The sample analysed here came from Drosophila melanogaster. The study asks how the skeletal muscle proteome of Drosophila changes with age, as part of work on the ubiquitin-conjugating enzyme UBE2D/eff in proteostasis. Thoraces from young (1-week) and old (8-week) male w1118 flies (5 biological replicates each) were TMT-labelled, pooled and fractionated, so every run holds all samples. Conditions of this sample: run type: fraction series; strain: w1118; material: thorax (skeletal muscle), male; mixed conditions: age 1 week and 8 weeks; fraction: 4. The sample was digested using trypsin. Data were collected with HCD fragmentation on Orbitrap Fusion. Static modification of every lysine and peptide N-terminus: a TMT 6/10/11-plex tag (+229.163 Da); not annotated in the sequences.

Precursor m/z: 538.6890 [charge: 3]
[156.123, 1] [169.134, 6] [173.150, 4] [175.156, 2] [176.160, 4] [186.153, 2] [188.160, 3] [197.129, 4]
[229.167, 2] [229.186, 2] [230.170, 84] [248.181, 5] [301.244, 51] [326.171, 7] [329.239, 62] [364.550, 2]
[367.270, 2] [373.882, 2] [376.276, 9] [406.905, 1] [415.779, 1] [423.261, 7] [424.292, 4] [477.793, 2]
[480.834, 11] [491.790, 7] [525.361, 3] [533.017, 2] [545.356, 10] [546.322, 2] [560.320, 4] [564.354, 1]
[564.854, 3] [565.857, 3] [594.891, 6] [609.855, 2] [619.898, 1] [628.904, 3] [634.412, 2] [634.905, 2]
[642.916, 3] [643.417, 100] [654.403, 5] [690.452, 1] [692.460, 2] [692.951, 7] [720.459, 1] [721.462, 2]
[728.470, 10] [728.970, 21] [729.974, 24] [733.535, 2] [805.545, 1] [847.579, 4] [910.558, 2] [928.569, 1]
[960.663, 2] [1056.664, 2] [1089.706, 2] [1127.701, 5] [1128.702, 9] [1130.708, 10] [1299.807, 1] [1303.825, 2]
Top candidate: VPVEINKK (0.99)
Mods: only the fixed ones | Molecular formula: C66[13C]12H135N14[15N]3O18 | Monoisotopic mass: 1613.0485 Da | Matched intensity: 70% | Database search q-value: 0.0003 | Protein match: Chaperonin containing TCP1 subunit 6 (CCT6, Q9VXQ5) | Position in protein: 139-146 | Organism: Drosophila melanogaster | Neutral mass: 1613.045 Da | Residues whose order the peaks leave open: none
Fragment ions:
[156.123, 1](?) [169.134, 6](int(PV-28)) [173.150, 4](?) [175.156, 2](?) [176.160, 4](?) [186.153, 2](?) [188.160, 3](?) [197.129, 4](int(PV))
[229.167, 2](?) [229.186, 2](?) [230.170, 84](whole tag) [248.181, 5](?) [301.244, 51](a1) [326.171, 7](int(PVE)) [329.239, 62](b1) [364.550, 2](?)
[367.270, 2](y2^2+) [373.882, 2](?) [376.276, 9](y1) [406.905, 1](?) [415.779, 1](y3-17^2+) [423.261, 7](?) [424.292, 4](y3^2+) [477.793, 2](?)
[480.834, 11](y4^2+) [491.790, 7](?) [525.361, 3](b3) [533.017, 2](p-17^3+) [545.356, 10](y5^2+) [546.322, 2](?) [560.320, 4](?) [564.354, 1](?)
[564.854, 3](?) [565.857, 3](?) [594.891, 6](y6^2+) [609.855, 2](?) [619.898, 1](b7^2+) [628.904, 3](?) [634.412, 2](y7-18^2+) [634.905, 2](y7-17^2+)
[642.916, 3](?) [643.417, 100](y7^2+) [654.403, 5](b4) [690.452, 1](?) [692.460, 2](?) [692.951, 7](?) [720.459, 1](?) [721.462, 2](?)
[728.470, 10](?) [728.970, 21](?) [729.974, 24](?) [733.535, 2](y2) [805.545, 1](?) [847.579, 4](y3) [910.558, 2](int(PVEINK)) [928.569, 1](?)
[960.663, 2](y4) [1056.664, 2](?) [1089.706, 2](y5) [1127.701, 5](?) [1128.702, 9](?) [1130.708, 10](?) [1299.807, 1](?) [1303.825, 2](?)